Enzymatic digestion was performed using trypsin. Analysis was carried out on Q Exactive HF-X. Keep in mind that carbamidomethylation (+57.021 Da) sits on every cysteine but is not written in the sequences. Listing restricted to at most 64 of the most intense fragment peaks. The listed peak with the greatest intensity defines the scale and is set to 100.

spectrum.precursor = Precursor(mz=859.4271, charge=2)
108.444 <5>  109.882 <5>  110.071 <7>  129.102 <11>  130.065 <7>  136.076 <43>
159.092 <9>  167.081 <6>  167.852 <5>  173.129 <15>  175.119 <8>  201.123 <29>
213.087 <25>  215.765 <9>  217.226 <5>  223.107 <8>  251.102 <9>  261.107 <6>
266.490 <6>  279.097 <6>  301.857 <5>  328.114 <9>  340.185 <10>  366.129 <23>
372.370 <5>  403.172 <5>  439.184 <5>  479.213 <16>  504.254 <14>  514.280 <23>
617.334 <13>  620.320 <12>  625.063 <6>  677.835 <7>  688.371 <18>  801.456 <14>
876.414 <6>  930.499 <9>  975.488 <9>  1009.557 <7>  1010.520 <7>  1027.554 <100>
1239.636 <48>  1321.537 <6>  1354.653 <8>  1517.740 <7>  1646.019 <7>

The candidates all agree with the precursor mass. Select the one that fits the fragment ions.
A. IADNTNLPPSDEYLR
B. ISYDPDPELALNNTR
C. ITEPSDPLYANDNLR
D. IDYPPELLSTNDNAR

Answer: B (ISYDPDPELALNNTR). Counting the matched b and y ions gives 1 for A, 15 for B, 1 for C and 1 for D.

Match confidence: very strong, 99%
Fragment annotation:
| m/z | ion |
|---|---|
| 175.12 | y1 |
| 504.25 | y4 |
| 617.33 | y5 |
| 688.37 | y6 |
| 801.46 | y7 |
| 930.50 | y8 |
| 1027.55 | y9 |
| 514.28 | y9^2 |
| 1239.64 | y11 |
| 620.32 | y11^2 |
| 1354.65 | y12 |
| 677.84 | y12^2 |
| 1517.74 | y13 |
| 201.12 | b2 |
| 479.21 | b4 |
| 1010.52 | y9-17 |
| 173.13 | a2 |
| 213.09 | internal DP |
| 223.11 | internal SY-28 |
| 251.10 | internal SY |
| 279.10 | internal YD |
| 328.11 | internal DPD |
| 340.19 | internal PEL |
| 366.13 | internal SYD |
| 439.18 | internal PDPE |
| 136.08 | immonium Y |